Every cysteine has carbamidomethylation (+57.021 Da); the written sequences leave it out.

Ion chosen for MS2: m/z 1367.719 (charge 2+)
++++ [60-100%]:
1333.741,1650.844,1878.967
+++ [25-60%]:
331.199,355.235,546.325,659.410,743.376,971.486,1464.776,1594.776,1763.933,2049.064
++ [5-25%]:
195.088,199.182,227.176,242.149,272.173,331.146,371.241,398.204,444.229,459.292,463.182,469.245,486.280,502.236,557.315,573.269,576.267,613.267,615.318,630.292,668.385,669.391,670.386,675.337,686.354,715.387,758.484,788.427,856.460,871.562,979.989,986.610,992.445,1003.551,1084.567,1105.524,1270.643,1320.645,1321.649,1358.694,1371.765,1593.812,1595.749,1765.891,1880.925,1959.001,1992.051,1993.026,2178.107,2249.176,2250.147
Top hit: ILQMAEGIDIGEMPSYDLVLSKPSK (0.99)
Mods: none
Backbone bonds with an ion: 18 of 24
Protein: NF-kappa-B-repressing factor (NKRF, O15226)
Protein positions: 4-28
Neutral mass: 2733.423 Da
Order taken from the database: P14-D17, P23-K25
What each peak is: 199.182 [a2] | 227.176 [b2] | 242.149 [internal LQ] | 331.146 [internal QMA] | 331.199 [y3] | 355.235 [b3] | 444.229 [internal LQMA] | 459.292 [y4] | 463.182 [internal PSYD] | 469.245 [b4-NH3] | 486.280 [b4] | 546.325 [y5] | 557.315 [b5] | 576.267 [internal PSYDL] | 659.410 [y6] | 675.337 [internal PSYDLV] | 686.354 [b6] | 715.387 [a7] | 743.376 [b7] | 758.484 [y7] | 856.460 [b8] | 871.562 [y8] | 971.486 [b9] | 1084.567 [b10] | 1270.643 [b12] | 1333.741 [y12] | 1358.694 [p-H2O^2+] | 1464.776 [y13] | 1593.812 [y14] | 1650.844 [y15] | 1763.933 [y16] | 1878.967 [y17] | 1992.051 [y18] | 2049.064 [y19] | 2178.107 [y20] | 2249.176 [y21]

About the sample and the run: The sample derives from Homo sapiens. Recorded for this sample: material: anti-Flag immunoprecipitate from whole-cell lysate; extract: Flag affinity pull-down, SDS-PAGE gel bands. Enzyme used for proteolysis: trypsin. The measurements used Q Exactive HF as the mass spectrometer and HCD for fragmentation.